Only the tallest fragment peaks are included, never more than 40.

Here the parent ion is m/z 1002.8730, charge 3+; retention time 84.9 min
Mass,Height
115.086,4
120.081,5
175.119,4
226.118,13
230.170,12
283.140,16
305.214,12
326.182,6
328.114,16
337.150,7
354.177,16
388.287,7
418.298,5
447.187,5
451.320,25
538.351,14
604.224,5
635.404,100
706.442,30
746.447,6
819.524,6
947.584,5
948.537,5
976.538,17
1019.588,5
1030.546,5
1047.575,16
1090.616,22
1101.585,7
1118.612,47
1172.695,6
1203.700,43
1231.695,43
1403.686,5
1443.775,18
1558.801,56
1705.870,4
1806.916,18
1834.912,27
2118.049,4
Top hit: [TMTpro]-RVGETEAALPDDFEPQGALAPSK[TMTpro] 99%
Chemical formula: C120[13C]14H214N30[15N]4O43
Theoretical neutral mass: 3005.5955 Da
Error: +0.6 ppm
Matched intensity: 90%
Bonds covered: 15 of 22
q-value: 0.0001
From protein: DNA-directed RNA polymerase I subunit RPA34 (Polr1g, Q76KJ5)
Protein positions: 369-391
Neutral mass: 3005.597 Da
Assignments:
immonium F	120.081
int PQ	226.118
int PQG	283.140
whole tag	305.214
int PDD	328.114
int PQGA	354.177
y1	451.320
y2	538.351
int PDDFE	604.224
y3	635.404
y4	706.442
b4	746.447
y5	819.524
y7	947.584
a6	948.537
b6	976.538
b7-17	1030.546
b7	1047.575
a8	1090.616
b8-17	1101.585
b8	1118.612
y9	1172.695
a9	1203.700
b9	1231.695
b11	1443.775
b12	1558.801
b13	1705.870
a14	1806.916
b14	1834.912

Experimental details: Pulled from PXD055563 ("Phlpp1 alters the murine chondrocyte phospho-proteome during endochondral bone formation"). Taxon: Mus musculus. The sample: material: chondrocytes; extract: total protein (unenriched); fraction: 07. Protein cleavage by trypsin. The experiment used Orbitrap Fusion Lumos as its mass spectrometer.